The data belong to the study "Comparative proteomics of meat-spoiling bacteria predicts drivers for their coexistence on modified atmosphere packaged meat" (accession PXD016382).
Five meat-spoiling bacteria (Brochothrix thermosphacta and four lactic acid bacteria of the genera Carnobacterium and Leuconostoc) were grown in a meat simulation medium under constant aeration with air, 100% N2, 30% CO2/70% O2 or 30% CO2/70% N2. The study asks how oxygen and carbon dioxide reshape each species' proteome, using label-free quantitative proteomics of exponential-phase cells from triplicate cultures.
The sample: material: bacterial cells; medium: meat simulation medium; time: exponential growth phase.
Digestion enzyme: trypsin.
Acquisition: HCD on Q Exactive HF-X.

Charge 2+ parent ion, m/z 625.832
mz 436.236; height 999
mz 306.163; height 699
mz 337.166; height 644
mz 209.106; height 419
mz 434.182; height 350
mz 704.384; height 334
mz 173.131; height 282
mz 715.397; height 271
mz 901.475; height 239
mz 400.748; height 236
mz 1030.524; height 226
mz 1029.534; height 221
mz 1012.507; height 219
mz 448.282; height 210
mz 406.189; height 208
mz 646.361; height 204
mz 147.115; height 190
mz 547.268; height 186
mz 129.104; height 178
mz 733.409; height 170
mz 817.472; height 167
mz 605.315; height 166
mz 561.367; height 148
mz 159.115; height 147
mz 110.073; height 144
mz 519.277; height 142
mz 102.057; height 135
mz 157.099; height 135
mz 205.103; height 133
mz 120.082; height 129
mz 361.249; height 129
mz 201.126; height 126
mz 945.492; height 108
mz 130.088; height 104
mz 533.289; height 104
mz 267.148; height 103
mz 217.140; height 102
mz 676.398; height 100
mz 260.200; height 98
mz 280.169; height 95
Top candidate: [-17.0265]-QANHIVALDMR
Confidence in the match: 0.90
Lower-ranked matches: none
Mods: cyclisation to pyroglutamate on the N-terminus
Calculated monoisotopic mass: 1249.6237 Da
Intensity explained: 39%
Bonds covered: 4 of 10
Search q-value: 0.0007
Residues the ladder does not order: Q1-H4, A7-D9, M10-R11
Matched peaks: imm(H) 110.073, y2 306.163, a4 406.189, b4 434.182, ANHI internal 436.236, a5 519.277, b5 547.268, y5 605.315, y6 704.384, y7 817.472, b9 945.492